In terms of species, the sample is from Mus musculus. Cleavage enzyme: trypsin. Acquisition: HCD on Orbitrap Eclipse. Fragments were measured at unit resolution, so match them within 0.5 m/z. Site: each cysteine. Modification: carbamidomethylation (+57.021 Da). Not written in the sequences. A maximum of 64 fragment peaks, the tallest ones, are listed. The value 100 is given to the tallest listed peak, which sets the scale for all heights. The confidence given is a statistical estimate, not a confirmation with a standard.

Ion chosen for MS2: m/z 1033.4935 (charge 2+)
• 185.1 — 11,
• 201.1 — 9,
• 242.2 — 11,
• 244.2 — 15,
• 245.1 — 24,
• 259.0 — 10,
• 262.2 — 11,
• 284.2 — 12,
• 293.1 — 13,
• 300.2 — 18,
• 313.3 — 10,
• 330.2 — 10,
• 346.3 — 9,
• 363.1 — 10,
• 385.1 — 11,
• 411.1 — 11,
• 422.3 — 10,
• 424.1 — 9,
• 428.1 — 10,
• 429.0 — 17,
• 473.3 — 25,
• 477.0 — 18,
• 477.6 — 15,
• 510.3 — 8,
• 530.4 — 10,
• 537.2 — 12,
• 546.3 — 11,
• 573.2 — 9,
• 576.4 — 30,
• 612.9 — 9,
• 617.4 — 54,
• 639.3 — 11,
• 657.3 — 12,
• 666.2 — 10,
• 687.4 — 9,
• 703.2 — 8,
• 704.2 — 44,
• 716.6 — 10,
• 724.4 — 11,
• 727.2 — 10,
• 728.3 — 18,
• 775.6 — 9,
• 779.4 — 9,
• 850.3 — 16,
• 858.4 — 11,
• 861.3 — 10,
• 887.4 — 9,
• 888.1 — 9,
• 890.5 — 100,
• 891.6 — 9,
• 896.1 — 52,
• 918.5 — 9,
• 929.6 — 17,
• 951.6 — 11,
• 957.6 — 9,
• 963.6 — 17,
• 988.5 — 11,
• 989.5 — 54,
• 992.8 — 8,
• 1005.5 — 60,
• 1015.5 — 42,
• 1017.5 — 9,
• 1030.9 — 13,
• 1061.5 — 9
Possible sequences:
1) ALDEYEELNVWQVNTSR (firm)
Modifications: none
Theoretical neutral mass: 2064.9752 Da
Precursor error: -1.4 ppm
Explained intensity: 34%
Bond coverage: 10 of 16
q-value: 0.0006
From protein: DNA replication licensing factor MCM7 (Mcm7, Q61881)
Protein positions: 697-713
Observed mass: 2064.972 Da
Termini: one end was not made by the enzyme
Fragment assignments:
b2: 185.1
y2-NH3: 245.1
y2: 262.2
b3: 300.2
y3: 363.1
b4-H2O: 411.1
y5: 576.4
y6-NH3: 687.4
b6-H2O: 703.2
y6: 704.2
b7: 850.3
y7: 890.5
y7 iso1: 891.6
b8: 963.6
y8: 989.5